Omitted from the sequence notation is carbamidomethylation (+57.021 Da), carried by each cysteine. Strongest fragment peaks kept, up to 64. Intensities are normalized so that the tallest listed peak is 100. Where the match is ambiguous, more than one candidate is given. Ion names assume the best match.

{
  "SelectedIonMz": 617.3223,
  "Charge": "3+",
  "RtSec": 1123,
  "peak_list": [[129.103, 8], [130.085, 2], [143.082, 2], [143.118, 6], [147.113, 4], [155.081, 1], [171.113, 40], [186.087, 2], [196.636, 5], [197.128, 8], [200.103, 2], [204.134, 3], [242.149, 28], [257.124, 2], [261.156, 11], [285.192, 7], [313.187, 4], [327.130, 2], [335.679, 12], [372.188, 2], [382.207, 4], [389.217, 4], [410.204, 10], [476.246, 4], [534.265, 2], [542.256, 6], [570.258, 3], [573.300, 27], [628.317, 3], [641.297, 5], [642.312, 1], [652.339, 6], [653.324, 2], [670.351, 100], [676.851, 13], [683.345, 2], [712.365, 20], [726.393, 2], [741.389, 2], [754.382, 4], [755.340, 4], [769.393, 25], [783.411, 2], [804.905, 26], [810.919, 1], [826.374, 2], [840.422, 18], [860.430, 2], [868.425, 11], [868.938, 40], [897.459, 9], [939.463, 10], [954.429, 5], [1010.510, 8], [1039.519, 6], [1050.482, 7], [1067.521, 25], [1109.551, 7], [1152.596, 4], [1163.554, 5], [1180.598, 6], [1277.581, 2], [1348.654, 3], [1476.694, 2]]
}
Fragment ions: 147.113 (y1), 204.134 (y2), 261.156 (y3), 389.217 (y4), 476.246 (y5), 573.300 (y6), 670.351 (y7), 335.679 (y7++), 1109.551 (y11), 676.851 (y13++), 712.365 (y14++), 769.393 (y15++), 804.905 (y16++), 840.422 (y17++), 868.938 (y18++), 171.113 (b2), 242.149 (b3), 313.187 (b4), 1067.521 (b11), 534.265 (b11++), 1180.598 (b12), 129.103 (y1-H2O), 130.085 (y1-NH3), 372.188 (y4-NH3), 652.339 (y7-H2O), 653.324 (y7-NH3), 860.430 (y18-NH3++), 410.204 (b5-NH3), 143.118 (a2), 285.192 (a4), 143.082 (int(AA)), 186.087 (int(AN)), 200.103 (int(GAA)), 257.124 (int(AAN)), 327.130 (int(PDN))
Call: LGAANASRPDNLPPSQGGK (confidence 99%)
Modifications: none | Molecular formula: C77H128N26O27 | Theoretical neutral mass: 1848.9442 Da | Error: +0.5 ppm | Explained intensity: 79% | Bond coverage: 15 of 18 | Taxon: Sordaria macrospora | Residues the ladder does not order: S7-R8, P9-N11

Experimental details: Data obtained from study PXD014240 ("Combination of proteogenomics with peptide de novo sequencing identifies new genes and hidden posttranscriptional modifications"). The sample derives from Sordaria macrospora. Experimental condition: strain: R19027 (wild type); genotype: wild type; genome: PRJNA391581; material: mycelium; time: 7 days; medium: BMM liquid medium; method: trypsin digestion, pH 8. Proteolysis was carried out with trypsin.